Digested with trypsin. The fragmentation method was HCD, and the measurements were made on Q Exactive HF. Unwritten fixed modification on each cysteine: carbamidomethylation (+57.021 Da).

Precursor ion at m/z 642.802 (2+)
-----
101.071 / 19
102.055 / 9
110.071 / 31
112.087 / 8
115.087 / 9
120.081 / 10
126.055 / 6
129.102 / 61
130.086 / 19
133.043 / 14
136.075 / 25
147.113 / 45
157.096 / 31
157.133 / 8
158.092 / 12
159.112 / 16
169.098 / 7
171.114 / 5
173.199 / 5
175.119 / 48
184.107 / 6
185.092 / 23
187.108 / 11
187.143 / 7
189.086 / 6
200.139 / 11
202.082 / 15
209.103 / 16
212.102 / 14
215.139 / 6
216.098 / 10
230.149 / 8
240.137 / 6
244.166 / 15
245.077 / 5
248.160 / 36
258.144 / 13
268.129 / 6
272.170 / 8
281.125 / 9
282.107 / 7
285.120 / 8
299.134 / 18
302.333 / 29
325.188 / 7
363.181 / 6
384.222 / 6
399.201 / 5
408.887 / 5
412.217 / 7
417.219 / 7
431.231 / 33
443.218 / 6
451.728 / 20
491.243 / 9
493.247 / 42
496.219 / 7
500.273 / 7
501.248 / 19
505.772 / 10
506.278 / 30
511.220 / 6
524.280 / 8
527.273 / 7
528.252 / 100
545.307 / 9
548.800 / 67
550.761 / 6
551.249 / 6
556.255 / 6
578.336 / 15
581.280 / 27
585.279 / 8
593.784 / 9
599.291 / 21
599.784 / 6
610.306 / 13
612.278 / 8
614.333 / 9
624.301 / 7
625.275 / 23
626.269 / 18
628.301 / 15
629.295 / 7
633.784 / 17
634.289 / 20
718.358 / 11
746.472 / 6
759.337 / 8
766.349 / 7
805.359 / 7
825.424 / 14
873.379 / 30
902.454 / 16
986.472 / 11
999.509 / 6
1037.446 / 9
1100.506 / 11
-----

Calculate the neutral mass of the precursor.
Neutral mass = 2 × (m/z − 1.00728) = 1283.589 Da.

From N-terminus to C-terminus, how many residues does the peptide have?
The peptide is 11 residues long.

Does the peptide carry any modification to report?
No.

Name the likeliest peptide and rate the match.
SPNINMHQDTK 99%

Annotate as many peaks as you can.
y1-18 (129.102) | y1 (147.113) | y2 (248.160) | imm. H (110.071) | a2 (157.096) | y7 (873.379) | b2 (185.092) | y10^2 (599.291) | parent-17^2 (634.289) | imm. Q (101.071) | y1-17 (130.086) | b3 (299.134) | y5 (628.301) | y5-18 (610.306) | y8 (986.472) | y9 (1100.506) | y4 (491.243) | b9 (1037.446) | b3-18 (281.125) | y2-18 (230.149) | y6 (759.337) | b3-17 (282.107) | b4 (412.217) | int. PNI (325.188) | a4 (384.222) | y9^2 (550.761) | y3 (363.181)

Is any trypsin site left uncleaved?
No missed cleavages.

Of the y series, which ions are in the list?
y1, y2, y3, y4, y5, y6, y7, y8, y9 and y10.